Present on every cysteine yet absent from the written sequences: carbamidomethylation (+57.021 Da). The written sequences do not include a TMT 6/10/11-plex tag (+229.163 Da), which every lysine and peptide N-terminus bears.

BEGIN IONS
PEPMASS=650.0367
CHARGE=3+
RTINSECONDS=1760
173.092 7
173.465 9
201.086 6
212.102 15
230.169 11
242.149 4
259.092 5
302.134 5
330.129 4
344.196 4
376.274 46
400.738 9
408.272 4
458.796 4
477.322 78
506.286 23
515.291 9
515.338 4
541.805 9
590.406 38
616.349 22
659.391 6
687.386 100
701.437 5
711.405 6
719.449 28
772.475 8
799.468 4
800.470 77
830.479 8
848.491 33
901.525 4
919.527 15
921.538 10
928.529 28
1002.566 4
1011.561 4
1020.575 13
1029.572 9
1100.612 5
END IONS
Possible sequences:
* ISGEAIQTAEELTK [99%]
Modified residues: only the fixed ones | Molecular formula: C79[13C]8H148N18[15N]2O29 | Precursor error: -2.4 ppm | Bond coverage: 10 of 13 | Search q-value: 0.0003 | Taxon: Chaetomium thermophilum
Explained peaks: y_1 (376.274); y_2 (477.322); y_3 (590.406); y_4 (719.449); y_5 (848.491); y_6 (919.527); y_7 (1020.575); b_4 (616.349); b_5 (687.386); b_6 (800.470); b_7 (928.529); b_8 (1029.572); b_9 (1100.612); y_4-H2O (701.437); y_5-H2O (830.479); y_6-H2O (901.525); y_7-H2O (1002.566); b_8-H2O (1011.561); a_5 (659.391); a_6 (772.475); internal-TA (173.092); internal-EA (201.086); internal-IQ (242.149); internal-EE (259.092); internal-TAE (302.134); internal-AEE (330.129); whole tag (230.169)

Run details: Sample source (organism): Thermochaetoides thermophila. Recorded for this sample: strain: CGMCC 3.17990; material: mycelium; medium: CCM medium; time: 3 days growth; temperature: 30, 50 and 55 °C mixed in one TMT set; fraction: 11. Cleavage enzyme: trypsin. Fragmentation by HCD; spectra measured on Q Exactive Plus.